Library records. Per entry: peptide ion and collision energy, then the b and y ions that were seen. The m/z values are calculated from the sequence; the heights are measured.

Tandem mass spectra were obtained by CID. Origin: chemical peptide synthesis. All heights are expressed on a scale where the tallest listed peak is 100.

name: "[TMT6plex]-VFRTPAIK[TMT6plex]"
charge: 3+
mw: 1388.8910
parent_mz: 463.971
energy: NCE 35
ms2:
  245.184: 1  # y2(2+)
  316.708: 35  # b3(2+)
  329.239: 16  # b1
  367.232: 19  # b4(2+)
  376.276: 39  # y1
  379.752: 3  # y5(2+)
  415.758: 4  # b5(2+)
  451.276: 9  # b6(2+)
  457.803: 100  # y6(2+)
  476.307: 4  # b2
  489.360: 31  # y2
  507.819: 14  # b7(2+)
  531.337: 15  # y7(2+)
  560.397: 11  # y3
  632.408: 5  # b3
  657.450: 28  # y4
  758.497: 7  # y5

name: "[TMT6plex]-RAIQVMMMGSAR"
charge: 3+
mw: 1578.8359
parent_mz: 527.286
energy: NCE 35
ms2:
  175.119: 12  # y1
  193.639: 2  # b1(2+)
  229.158: 5  # b2(2+)
  246.156: 2  # y2
  261.129: 2  # y5(2+)
  285.700: 2  # b3(2+)
  326.649: 3  # y6(2+)
  333.188: 3  # y3
  349.729: 24  # b4(2+)
  386.271: 5  # b1
  390.210: 30  # y4
  392.169: 6  # y7(2+)
  399.263: 30  # b5(2+)
  441.703: 8  # y8(2+)
  457.308: 7  # b2
  464.784: 47  # b6(2+)
  505.733: 76  # y9(2+)
  521.250: 100  # y5
  530.304: 6  # b7(2+)
  562.275: 7  # y10(2+)
  570.393: 6  # b3
  595.824: 16  # b8(2+)
  597.793: 4  # y11(2+)
  624.335: 21  # b9(2+)
  652.291: 44  # y6
  667.851: 31  # b10(2+)
  698.451: 6  # b4
  703.369: 34  # b11(2+)
  783.331: 21  # y7
  797.519: 8  # b5
  882.399: 8  # y8
  928.560: 5  # b6
  1059.600: 3  # b7
  1194.579: 2  # y11

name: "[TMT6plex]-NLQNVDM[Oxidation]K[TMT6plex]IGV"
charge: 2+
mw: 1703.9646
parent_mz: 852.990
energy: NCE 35
ms2:
  344.213: 17  # b1
  585.356: 17  # b3
  699.399: 17  # b4
  709.397: 50  # b8(2+)
  765.939: 100  # b9(2+)
  792.485: 67  # y5
  794.450: 33  # b10(2+)
  798.467: 33  # b5
  913.494: 100  # b6

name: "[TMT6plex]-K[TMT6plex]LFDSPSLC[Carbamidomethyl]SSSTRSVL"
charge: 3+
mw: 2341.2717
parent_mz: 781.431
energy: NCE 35
ms2:
  294.218: 3  # b1(2+)
  350.760: 8  # b2(2+)
  424.294: 6  # b3(2+)
  474.303: 1  # y4
  481.807: 100  # b4(2+)
  498.743: 1  # y9(2+)
  525.323: 13  # b5(2+)
  573.850: 3  # b6(2+)
  575.351: 3  # y5
  587.428: 8  # b1
  598.801: 2  # y11(2+)
  617.366: 15  # b7(2+)
  647.327: 4  # y12(2+)
  662.383: 8  # y6
  673.908: 9  # b8(2+)
  690.843: 2  # y13(2+)
  700.512: 10  # b2
  748.357: 4  # y14(2+)
  749.415: 22  # y7
  753.923: 11  # b9(2+)
  797.439: 3  # b10(2+)
  836.447: 18  # y8
  840.955: 3  # b11(2+)
  847.581: 3  # b3
  884.471: 1  # b12(2+)
  934.995: 2  # b13(2+)
  962.608: 6  # b4
  996.478: 19  # y9
  1013.046: 2  # b14(2+)
  1049.640: 7  # b5
  1106.096: 2  # b16(2+)
  1109.562: 4  # y10
  1196.594: 5  # y11
  1233.724: 2  # b7
  1293.647: 13  # y12
  1346.808: 2  # b8
  1380.679: 32  # y13
  1495.706: 2  # y14

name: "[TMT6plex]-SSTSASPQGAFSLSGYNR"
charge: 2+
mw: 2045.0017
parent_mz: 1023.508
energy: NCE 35
ms2:
  289.162: 4  # y2
  317.202: 13  # b1
  404.234: 3  # b2
  452.225: 5  # y3
  505.282: 19  # b3
  507.754: 1  # y9(2+)
  509.247: 9  # y4
  536.265: 6  # y10(2+)
  592.314: 36  # b4
  596.279: 26  # y5
  600.294: 3  # y11(2+)
  648.820: 4  # y12(2+)
  663.351: 57  # b5
  692.336: 10  # y13(2+)
  709.363: 14  # y6
  750.383: 99  # b6
  771.371: 4  # y15(2+)
  796.395: 26  # y7
  821.895: 2  # y16(2+)
  847.436: 5  # b7
  865.411: 2  # y17(2+)
  943.463: 35  # y8
  975.494: 19  # b8
  1014.500: 82  # y9
  1032.516: 5  # b9
  1071.522: 29  # y10
  1103.553: 19  # b10
  1199.580: 7  # y11
  1250.621: 25  # b11
  1296.633: 100  # y12
  1337.653: 12  # b12
  1383.665: 40  # y13
  1450.738: 16  # b13
  1454.702: 27  # y14
  1537.770: 5  # b14
  1541.734: 21  # y15
  1594.791: 4  # b15
  1642.782: 12  # y16
  1729.814: 20  # y17
  1757.854: 5  # b16
  1871.897: 14  # b17

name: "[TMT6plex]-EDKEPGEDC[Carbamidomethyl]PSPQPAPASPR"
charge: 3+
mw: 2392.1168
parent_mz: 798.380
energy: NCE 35
ms2:
  272.172: 8  # y2
  348.195: 1  # y7(2+)
  359.204: 8  # y3
  366.192: 1  # b4(2+)
  412.225: 2  # y8(2+)
  414.719: 1  # b5(2+)
  430.241: 2  # y4
  443.229: 2  # b6(2+)
  460.751: 37  # y9(2+)
  474.240: 1  # b2
  504.267: 1  # y10(2+)
  507.751: 5  # b7(2+)
  527.294: 58  # y5
  552.793: 51  # y11(2+)
  565.264: 11  # b8(2+)
  598.331: 4  # y6
  602.335: 4  # b3
  632.809: 27  # y12(2+)
  645.279: 63  # b9(2+)
  690.322: 8  # y13(2+)
  693.806: 8  # b10(2+)
  695.383: 100  # y7
  731.377: 27  # b4
  737.322: 45  # b11(2+)
  754.844: 12  # y14(2+)
  783.354: 9  # y15(2+)
  785.848: 4  # b12(2+)
  823.442: 9  # y8
  831.881: 32  # y16(2+)
  849.878: 67  # b13(2+)
  885.452: 3  # b6
  896.402: 2  # y17(2+)
  898.404: 3  # b14(2+)
  920.495: 48  # y9
  933.922: 56  # b15(2+)
  982.449: 2  # b16(2+)
  1007.527: 5  # y10
  1014.494: 7  # b7
  1017.963: 16  # y19(2+)
  1061.483: 11  # b18(2+)
  1104.580: 32  # y11
  1110.010: 6  # b19(2+)
  1129.521: 9  # b8
  1264.610: 2  # y12
  1289.552: 17  # b9
  1379.637: 3  # y13
  1473.636: 15  # b11

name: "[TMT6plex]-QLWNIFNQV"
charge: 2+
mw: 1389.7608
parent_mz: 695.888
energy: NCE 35
ms2:
  246.145: 7  # y2
  358.229: 4  # b1
  360.188: 19  # y3
  471.313: 11  # b2
  507.256: 35  # y4
  620.340: 9  # y5
  657.392: 28  # b3
  734.383: 15  # y6
  771.435: 15  # b4
  884.519: 100  # b5
  920.462: 11  # y7
  1031.588: 54  # b6
  1033.547: 13  # y8
  1145.630: 22  # b7